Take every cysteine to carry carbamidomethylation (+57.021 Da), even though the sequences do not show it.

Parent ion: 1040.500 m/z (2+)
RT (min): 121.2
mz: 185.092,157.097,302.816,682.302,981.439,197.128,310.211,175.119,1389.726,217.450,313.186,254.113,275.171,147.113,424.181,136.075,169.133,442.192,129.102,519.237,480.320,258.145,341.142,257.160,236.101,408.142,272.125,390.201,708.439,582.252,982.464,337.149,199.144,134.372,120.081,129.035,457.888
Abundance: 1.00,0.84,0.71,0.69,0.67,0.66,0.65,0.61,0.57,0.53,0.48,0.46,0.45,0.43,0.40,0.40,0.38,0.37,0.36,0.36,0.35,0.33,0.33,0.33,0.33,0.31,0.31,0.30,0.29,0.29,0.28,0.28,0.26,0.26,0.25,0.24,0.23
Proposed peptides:
1. SPSSTCAPVIVALDYEDQK | 99%
Intensity explained: 68% | Cleavages seen: 9 of 18 | Protein match: Orotidine 5'-phosphate decarboxylase (pyrF, B4EW04) | Observed mass: 2078.985 Da | Order not shown by the fragments: S1-P2, S4-A7, P8-V11, A12-D14
Fragment assignments: y1-H2O = 129.102 | immonium Y = 136.075 | y1 = 147.113 | a2 = 157.097 | int(PV-CO) = 169.133 | b2 = 185.092 | int(PV) = 197.128 | b3-H2O = 254.113 | y2-H2O = 257.160 | y2-NH3 = 258.145 | b3 = 272.125 | y2 = 275.171 | int(PVI) = 310.211 | b4-H2O = 341.142 | y3 = 390.201 | int(DYE) = 408.142 | b5-H2O = 442.192 | int(PVIVA) = 480.320 | y4 = 519.237 | y5 = 682.302 | y8 = 981.439 | b10-H2O = 982.464 | y12 = 1389.726

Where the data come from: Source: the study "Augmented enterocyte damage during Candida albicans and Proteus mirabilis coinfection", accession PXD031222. Species listed for the study: Candida albicans and Proteus mirabilis HI4320. Sample details: strain: HI4320; medium: KBM cell culture medium; treatment: none (unconditioned medium); time: 5 h. Peptides were produced with trypsin as the protease. Mass spectrometer used: Q Exactive HF.